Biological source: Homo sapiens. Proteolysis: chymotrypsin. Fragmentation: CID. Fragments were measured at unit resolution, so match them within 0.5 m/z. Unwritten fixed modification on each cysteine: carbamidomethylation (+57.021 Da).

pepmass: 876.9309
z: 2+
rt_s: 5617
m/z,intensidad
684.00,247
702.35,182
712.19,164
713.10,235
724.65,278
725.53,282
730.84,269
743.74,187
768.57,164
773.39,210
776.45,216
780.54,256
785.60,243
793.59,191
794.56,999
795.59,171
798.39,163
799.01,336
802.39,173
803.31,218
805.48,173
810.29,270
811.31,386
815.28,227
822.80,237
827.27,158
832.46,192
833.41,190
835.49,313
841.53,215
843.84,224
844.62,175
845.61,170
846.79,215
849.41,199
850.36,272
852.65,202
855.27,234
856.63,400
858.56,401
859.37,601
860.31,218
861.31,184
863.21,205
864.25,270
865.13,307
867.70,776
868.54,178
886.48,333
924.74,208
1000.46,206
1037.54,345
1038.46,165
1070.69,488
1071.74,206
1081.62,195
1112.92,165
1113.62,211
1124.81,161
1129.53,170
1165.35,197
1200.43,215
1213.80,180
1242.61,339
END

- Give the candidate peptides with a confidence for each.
    VVEKDTTINEIEDTF | confident, 99%

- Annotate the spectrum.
  1081.62 (y9+), 773.39 (b7+), 886.48 (b8+), 1000.46 (b9+), 1129.53 (b10+), 1242.61 (b11+), 794.56 (b14++)

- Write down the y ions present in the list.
  y9.

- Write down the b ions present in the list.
  b7, b8, b9, b10, b11 and b14.

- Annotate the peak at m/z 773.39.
  m/z 773.39 is b7+: the first 7 residues (VVEKDTT), charge 1+.

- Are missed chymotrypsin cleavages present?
  No missed sites.